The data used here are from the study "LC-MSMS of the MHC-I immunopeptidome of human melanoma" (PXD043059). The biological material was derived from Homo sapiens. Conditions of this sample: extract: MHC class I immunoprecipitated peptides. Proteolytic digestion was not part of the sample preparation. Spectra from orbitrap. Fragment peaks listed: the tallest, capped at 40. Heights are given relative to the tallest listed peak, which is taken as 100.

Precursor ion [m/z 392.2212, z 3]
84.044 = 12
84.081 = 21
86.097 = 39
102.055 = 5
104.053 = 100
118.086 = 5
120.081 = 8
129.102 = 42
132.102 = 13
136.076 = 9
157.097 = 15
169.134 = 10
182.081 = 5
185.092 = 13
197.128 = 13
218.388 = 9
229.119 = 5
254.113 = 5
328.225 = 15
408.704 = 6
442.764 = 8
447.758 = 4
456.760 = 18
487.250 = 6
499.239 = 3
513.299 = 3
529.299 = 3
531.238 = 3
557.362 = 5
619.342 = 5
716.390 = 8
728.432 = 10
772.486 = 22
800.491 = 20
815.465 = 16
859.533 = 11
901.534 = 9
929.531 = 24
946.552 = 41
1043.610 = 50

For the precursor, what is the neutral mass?
Computed: 1173.642 Da. Method: (m/z − 1.00728) × 3.

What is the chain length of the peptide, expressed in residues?
Residues: 11.

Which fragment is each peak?
immonium M 104.053, y10 1043.610, y9 946.552, immonium L/I 86.097, y9-NH3 929.531, y7 772.486, immonium K-NH3 84.081, y3 328.225, int(PS-CO) 157.097, int(PS) 185.092, int(PV) 197.128, y1 132.102, y8 859.533, int(PV-CO) 169.134, int(PSSSK) 487.250, y5 557.362, y10-H2O++ 513.299

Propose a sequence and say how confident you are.
MPSSSKTKPVL [firm]